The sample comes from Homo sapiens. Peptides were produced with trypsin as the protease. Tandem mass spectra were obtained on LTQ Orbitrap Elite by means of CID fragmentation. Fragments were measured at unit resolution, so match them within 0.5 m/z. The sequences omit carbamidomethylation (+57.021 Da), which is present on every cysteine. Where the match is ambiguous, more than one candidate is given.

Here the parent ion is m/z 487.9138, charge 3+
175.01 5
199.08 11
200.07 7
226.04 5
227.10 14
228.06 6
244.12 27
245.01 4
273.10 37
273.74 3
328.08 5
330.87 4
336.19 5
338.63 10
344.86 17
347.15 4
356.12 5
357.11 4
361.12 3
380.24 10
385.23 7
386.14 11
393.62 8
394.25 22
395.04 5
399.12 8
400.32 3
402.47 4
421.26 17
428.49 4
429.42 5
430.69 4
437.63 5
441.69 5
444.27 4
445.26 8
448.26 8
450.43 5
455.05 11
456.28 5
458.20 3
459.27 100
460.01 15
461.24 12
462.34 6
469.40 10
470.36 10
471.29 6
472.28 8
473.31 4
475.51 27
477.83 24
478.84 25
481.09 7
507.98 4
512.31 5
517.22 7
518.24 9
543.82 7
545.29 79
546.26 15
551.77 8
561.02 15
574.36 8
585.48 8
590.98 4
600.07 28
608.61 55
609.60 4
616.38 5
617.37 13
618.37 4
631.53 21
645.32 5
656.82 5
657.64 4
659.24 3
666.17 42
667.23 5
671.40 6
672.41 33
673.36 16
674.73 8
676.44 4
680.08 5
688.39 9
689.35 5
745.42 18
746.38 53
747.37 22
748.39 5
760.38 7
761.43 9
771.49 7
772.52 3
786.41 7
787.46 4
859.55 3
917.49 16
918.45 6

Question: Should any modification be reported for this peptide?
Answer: No reportable modification.

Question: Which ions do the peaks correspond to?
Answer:
273.10: y5 2+
338.63: y6 2+
361.12: y3
448.26: y4
459.27: b8 2+
545.29: y5
546.26: y5 13C
631.53: y11 2+
674.73: y12 2+
676.44: y6
786.41: b7
787.46: b7 13C
917.49: b8
918.45: b8 13C

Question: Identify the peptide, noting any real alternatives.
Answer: LSNRPAFMPSEGR
Conf.: probable, 90%
Runners-up: VEVTDMIELEQR - outside chance, 5%
The fragments do not clearly separate these candidates.

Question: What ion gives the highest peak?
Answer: Ion: b8 2+. m/z: 459.27. Corresponds to the first 8 residues (LSNRPAFM), charge 2+.